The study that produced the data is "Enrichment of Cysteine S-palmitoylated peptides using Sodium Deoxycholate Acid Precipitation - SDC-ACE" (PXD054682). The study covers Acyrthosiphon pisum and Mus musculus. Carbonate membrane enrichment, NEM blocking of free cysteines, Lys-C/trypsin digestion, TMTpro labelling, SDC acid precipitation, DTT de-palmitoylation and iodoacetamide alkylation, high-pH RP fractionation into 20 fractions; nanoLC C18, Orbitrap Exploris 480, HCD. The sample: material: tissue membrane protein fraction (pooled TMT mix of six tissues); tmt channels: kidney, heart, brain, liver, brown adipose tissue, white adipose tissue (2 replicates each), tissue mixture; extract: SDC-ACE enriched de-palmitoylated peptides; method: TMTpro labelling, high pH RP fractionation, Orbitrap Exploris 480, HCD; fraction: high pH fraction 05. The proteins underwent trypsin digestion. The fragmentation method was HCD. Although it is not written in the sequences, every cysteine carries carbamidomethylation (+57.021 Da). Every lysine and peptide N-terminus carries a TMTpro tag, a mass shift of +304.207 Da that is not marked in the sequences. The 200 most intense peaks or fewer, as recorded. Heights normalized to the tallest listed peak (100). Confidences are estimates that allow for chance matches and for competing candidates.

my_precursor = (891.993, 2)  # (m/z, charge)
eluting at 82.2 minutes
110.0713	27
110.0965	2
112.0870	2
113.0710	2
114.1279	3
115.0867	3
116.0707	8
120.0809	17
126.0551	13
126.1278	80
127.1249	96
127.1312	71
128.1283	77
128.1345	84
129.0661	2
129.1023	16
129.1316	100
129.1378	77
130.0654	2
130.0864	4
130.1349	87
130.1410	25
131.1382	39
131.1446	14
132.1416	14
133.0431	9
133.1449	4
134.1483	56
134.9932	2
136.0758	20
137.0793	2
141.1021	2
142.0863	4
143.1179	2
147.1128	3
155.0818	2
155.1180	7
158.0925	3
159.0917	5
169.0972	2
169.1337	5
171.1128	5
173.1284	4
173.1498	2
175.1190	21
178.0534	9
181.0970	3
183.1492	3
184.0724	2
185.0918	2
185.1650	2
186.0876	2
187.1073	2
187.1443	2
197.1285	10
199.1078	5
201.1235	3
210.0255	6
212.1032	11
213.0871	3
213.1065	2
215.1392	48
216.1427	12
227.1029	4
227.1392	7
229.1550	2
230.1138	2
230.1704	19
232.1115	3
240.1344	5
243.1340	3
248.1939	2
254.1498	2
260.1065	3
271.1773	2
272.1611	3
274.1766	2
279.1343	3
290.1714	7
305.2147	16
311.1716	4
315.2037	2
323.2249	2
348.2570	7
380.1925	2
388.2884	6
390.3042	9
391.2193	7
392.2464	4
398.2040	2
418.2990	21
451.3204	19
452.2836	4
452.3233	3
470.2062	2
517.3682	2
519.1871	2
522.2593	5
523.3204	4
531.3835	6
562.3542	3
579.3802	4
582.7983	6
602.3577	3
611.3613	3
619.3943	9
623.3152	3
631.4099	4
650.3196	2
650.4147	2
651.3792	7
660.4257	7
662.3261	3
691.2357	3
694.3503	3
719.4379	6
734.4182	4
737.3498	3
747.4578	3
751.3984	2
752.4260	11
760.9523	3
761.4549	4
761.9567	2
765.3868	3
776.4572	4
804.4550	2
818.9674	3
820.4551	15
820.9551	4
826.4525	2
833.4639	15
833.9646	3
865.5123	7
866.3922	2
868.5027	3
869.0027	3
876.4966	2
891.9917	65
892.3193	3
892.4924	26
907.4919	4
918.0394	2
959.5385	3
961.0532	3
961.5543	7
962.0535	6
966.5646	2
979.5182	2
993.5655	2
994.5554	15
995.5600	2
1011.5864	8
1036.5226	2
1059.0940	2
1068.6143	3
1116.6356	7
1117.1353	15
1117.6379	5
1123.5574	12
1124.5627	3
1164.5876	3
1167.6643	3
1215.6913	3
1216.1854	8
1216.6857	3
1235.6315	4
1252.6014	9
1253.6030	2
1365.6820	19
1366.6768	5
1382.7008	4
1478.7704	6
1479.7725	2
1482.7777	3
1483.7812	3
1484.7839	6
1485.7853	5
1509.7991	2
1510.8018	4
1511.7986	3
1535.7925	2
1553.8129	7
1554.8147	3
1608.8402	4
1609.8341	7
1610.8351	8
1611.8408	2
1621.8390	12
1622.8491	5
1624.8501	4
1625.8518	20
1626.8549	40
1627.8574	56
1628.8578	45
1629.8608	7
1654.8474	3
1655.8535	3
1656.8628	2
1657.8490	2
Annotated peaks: [(175.1190, "y1"), (619.3943, "y5"), (876.4966, "y7"), (1036.5226, "y8"), (1123.5574, "y9"), (1252.6014, "y10"), (1365.6820, "y11"), (418.2990, "b1"), (531.3835, "b2"), (660.4257, "b3"), (747.4578, "b4"), (907.4919, "b5"), (1164.5876, "b7"), (1235.6315, "b8"), (1382.7008, "b9"), (158.0925, "y1-NH3"), (271.1773, "y2-NH3"), (390.3042, "a1"), (891.9917, "parent^2"), (112.0870, "R-NH3 immonium"), (120.0809, "F immonium"), (133.0431, "C(cam) immonium"), (305.2147, "intact tag"), (126.1278, "reporter"), (127.1249, "reporter"), (127.1312, "reporter"), (128.1283, "reporter"), (128.1345, "reporter"), (129.1316, "reporter"), (129.1378, "reporter"), (130.1349, "reporter"), (130.1410, "reporter"), (131.1382, "reporter"), (131.1446, "reporter"), (132.1416, "reporter"), (133.1449, "reporter"), (134.1483, "reporter"), (892.4924, "parent^2 13C"), (1124.5627, "y9 13C"), (1253.6030, "y10 13C"), (1366.6768, "y11 13C")]
Shortlist:
1. IIESCQEAFILR, probability 99%
Calculated monoisotopic mass: 1781.9670 Da | Share of listed intensity explained: 54% | Backbone bonds with an ion: 9 of 11 | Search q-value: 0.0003 | From protein: DNA repair endonuclease XPF (Ercc4, Q9QZD4) | Species: Mus musculus | Observed mass: 1781.971 Da | Order taken from the database: Q6-E7